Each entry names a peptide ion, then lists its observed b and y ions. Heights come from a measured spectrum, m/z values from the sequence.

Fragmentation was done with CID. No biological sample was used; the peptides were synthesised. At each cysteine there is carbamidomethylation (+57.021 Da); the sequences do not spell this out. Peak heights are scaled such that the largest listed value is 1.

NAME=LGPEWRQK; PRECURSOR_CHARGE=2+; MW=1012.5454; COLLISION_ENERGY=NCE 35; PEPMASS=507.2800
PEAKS
397.208, 0.03 b4+
422.227, 1.00 y6++
431.272, 0.05 y3+
450.738, 0.58 y7++
583.287, 0.01 b5+
617.352, 0.21 y4+
739.389, 0.04 b6+
746.394, 0.04 y5+
843.447, 0.05 y6+
867.447, 0.04 b7+
900.469, 0.02 y7+

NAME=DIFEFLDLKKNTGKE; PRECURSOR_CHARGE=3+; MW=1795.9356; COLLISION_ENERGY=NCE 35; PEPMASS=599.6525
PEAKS
229.118, 0.05 b2+
376.187, 0.01 b3+
459.274, 0.04 y8++
505.229, 0.01 b4+
516.788, 0.03 y9++
548.267, 0.01 y5+
561.297, 0.02 b9++
573.330, 0.04 y10++
646.864, 0.11 y11++
652.298, 0.01 b5+
711.385, 0.20 y12++
784.920, 1.00 y13++
825.448, 0.06 b14++

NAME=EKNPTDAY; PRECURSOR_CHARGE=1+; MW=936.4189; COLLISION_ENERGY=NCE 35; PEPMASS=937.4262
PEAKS
368.145, 0.02 y3+
372.188, 0.09 b3+
469.193, 0.04 y4+
566.246, 1.00 y5+
570.288, 0.05 b5+
680.289, 0.37 y6+
685.315, 0.57 b6+
756.352, 0.55 b7+
808.384, 0.08 y7+

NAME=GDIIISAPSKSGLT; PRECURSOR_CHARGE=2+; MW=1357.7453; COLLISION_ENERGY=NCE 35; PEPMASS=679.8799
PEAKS
233.150, 0.02 y2+
286.140, 0.12 b3+
345.195, 0.02 y7++
377.203, 0.02 y4+
380.714, 0.02 y8++
399.224, 0.21 b4+
505.298, 0.05 y5+
512.308, 0.23 b5+
535.298, 0.01 b11++
537.314, 0.06 y11++
563.809, 0.22 b12++
592.330, 0.04 y6+
593.856, 0.02 y12++
599.340, 0.12 b6+
620.351, 1.00 b13++
651.369, 0.10 y13++
670.377, 0.61 b7+
689.383, 0.76 y7+
760.420, 0.22 y8+
767.430, 0.01 b8+
847.452, 0.53 y9+
854.462, 0.02 b9+
960.536, 0.25 y10+
982.557, 0.04 b10+
1069.589, 0.03 b11+
1073.620, 0.10 y11+
1126.610, 0.39 b12+
1239.694, 0.08 b13+